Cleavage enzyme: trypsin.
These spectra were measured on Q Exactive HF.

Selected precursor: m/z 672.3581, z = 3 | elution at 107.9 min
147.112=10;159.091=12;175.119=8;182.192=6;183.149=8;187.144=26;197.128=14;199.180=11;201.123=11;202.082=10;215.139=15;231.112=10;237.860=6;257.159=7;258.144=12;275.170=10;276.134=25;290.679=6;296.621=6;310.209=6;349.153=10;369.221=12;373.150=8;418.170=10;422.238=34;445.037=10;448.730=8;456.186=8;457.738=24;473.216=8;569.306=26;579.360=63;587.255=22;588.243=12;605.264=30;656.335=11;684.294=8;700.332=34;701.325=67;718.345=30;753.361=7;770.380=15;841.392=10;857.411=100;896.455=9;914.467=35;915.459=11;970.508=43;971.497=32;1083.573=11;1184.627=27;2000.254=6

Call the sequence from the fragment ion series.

Precursor neutral mass is 2014.052 Da (m/z 672.3581, charge state 3+).

y series, read from the C-terminus, beginning at water plus a proton (19.018):
y1 147.112: +128.094 = K
y2 275.170: +128.058 = Q
y3 422.238: +147.068 = F
y4 569.306: +147.068 = F
y5 656.335: +87.029 = S
y6 770.380: +114.045 = N
y7 857.411: +87.031 = S
y9 1083.573: +226.162 = perhaps L/I + L/I
y10 1184.627: +101.054 = T
Step from the last y ion to MH+: 830.43 = a gap that this step does not resolve

b ions in order from the N-terminus, measured from a proton (1.007):
b2 276.134: +275.127 = a gap that could be F + Q, or K + M(+15.99)
b 605.264: +329.130 = a gap that this step does not resolve
b 718.345: +113.081 = L/I

b 718.345 plus y 1184.627 differs from the neutral mass plus two protons by 113.10 = L/I

Putting the steps together: <gap 275.127><gap 329.130>LLT<gap 226.162>SNSFFQK. This is not a full sequence. L is written for L/I.

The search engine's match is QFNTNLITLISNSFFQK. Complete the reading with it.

QF weighs 275.127, for the gap of 275.127.
NTN weighs 329.134, for the gap of 329.130.
LI weighs 226.168, for the gap of 226.162.
The whole peptide comes to 2014.052 Da, against 2014.052 measured.

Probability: 0.99
Marked peaks: y7 (857.411); b6-NH3 (701.325); b8-H2O (914.467); y3 (422.238); b6-H2O (700.332); b6 (718.345); b5 (605.264); y10 (1184.627); y4 (569.306); IT-CO internal (187.144); b2 (276.134); b5-H2O (587.255); IT internal (215.139); y6 (770.380); IT-H2O internal (197.128); y2-NH3 (258.144); b5-NH3 (588.243); b8-NH3 (915.459); IS internal (201.123); y5 (656.335); y9 (1083.573); SN internal (202.082); y2 (275.170); y1 (147.112); b3-NH3 (373.150); b4-H2O (473.216); y6-NH3 (753.361); y2-H2O (257.159)